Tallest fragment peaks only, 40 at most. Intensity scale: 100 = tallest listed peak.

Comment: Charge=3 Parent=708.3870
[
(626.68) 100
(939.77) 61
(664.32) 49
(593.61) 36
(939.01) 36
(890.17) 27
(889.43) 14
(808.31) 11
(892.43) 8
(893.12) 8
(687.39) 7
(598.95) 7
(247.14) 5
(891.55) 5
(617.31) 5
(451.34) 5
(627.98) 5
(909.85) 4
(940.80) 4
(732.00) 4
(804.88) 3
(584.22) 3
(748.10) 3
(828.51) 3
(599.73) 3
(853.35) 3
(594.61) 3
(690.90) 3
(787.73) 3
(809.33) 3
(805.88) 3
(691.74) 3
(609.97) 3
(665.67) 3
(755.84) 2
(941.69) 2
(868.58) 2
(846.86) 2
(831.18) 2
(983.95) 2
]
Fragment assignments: 247.14 y2 +LD; 828.51 b5; 808.31 b12++; 889.43 b13++ +Y; 593.61 b13+++; 939.01 b14++ +V; 626.68 b14+++; 664.32 b15+++ +L
Best candidate: (+304.21)-GHEVTVLRPSAYYVLD [more likely than not, 80%]
Measured neutral mass: 2122.139 Da

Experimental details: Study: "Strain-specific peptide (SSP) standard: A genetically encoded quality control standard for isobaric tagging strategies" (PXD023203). This one is from Mus musculus. Mouse liver proteins digested with trypsin, peptides labelled with TMTpro 16-plex, pooled 1:1 across channels, C18 SPE; Orbitrap Eclipse LC-MS with hrMS2, SPS-MS3 or RTS-MS3 acquisition, with or without FAIMS. Protease used: trypsin. Spectra from Orbitrap Eclipse, fragmentation method CID. The fragment scans are low resolution (about ±0.5 m/z).